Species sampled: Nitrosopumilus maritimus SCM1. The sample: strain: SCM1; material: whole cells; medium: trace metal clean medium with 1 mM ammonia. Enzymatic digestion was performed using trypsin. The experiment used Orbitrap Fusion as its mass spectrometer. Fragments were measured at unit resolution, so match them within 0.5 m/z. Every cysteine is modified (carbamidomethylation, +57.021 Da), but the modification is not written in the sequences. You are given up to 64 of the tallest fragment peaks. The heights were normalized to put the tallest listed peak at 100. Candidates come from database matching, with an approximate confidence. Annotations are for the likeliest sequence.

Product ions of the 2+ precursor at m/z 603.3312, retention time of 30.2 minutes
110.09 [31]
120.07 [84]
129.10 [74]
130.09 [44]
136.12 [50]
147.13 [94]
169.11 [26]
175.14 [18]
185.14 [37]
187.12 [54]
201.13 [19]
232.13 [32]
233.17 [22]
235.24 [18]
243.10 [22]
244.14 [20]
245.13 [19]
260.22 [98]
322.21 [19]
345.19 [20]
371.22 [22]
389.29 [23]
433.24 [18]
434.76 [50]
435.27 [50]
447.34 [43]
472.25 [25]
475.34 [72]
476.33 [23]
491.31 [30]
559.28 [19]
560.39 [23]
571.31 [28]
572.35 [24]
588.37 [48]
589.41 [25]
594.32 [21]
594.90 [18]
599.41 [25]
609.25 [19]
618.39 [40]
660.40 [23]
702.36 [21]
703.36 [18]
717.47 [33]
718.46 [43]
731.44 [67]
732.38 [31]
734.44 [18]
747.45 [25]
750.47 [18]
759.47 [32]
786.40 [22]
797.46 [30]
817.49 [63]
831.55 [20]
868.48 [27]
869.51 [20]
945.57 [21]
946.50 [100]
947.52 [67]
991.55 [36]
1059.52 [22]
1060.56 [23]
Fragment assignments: 147.13 = y1 +K, 260.22 = y2 +I, 389.29 = y3 +E, 618.39 = y5 +ND, 731.44 = y6 +I, 868.48 = y7 +H, 434.76 = y7²⁺, 491.31 = y8²⁺ +L, 475.34 = b4, 588.37 = b5 +I, 702.36 = b6 +N, 817.49 = b7 +D, 946.50 = b8 +E, 1059.52 = b9 +I, 129.10 = y1-H2O, 371.22 = y3-H2O, 571.31 = b5-NH3, 447.34 = a4, 560.39 = a5, 594.32 = parent-H2O²⁺, 110.09 = immonium H, 476.33 = b4+i, 589.41 = b5+i, 732.38 = y6+i, 947.52 = b8+i
Peptide: [-17.0265]-QLLHINDEIK
P(correct): 99%
Molecular formula: C54H88N14O17
Calculated mass: 1204.6452 Da
Share of listed intensity explained: 51%
Backbone bonds with an ion: 8 of 9
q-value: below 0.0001
Residues the ladder does not order: Q1-L2